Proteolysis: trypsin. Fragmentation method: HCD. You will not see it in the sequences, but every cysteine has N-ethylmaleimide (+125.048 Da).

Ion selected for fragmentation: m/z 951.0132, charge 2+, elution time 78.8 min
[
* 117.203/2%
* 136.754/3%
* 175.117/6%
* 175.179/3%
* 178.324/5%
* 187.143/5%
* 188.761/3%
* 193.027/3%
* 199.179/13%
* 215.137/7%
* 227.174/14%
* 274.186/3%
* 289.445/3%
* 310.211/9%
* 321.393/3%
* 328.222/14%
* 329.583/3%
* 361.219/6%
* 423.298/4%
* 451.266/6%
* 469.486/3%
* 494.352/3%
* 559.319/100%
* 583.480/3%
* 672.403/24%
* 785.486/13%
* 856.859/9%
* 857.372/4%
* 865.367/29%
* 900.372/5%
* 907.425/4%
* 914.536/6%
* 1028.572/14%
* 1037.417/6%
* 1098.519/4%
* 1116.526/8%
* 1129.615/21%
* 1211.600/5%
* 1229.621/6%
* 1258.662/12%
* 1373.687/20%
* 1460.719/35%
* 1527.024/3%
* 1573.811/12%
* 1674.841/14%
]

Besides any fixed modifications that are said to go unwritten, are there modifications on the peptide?
No reportable modification.

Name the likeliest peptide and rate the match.
LITLSDETNELLPTSVR [99%]

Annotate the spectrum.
{"y1": 175.117, "y2": 274.186, "y3": 361.219, "y5": 559.319, "y6": 672.403, "y7": 785.486, "y8": 914.536, "y9": 1028.572, "y10": 1129.615, "y11": 1258.662, "y12": 1373.687, "y13": 1460.719, "y14": 1573.811, "y15": 1674.841, "b2": 227.174, "b3": 328.222, "b10": 1116.526, "b11": 1229.621, "b3-H2O": 310.211, "b4-H2O": 423.298, "b10-H2O": 1098.519, "b11-H2O": 1211.600, "a2": 199.179, "int(IT-CO)": 187.143, "int(IT)": 215.137}

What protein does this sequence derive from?
26S proteasome regulatory subunit RPN1 (RHTO0S_01e03620g, A0A061ADM6, Rhodotorula toruloides), residues 851 to 867 (not unique: other genes encoding it, 2).

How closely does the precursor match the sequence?
theoretical_mz=951.0149; error=-1.8 ppm.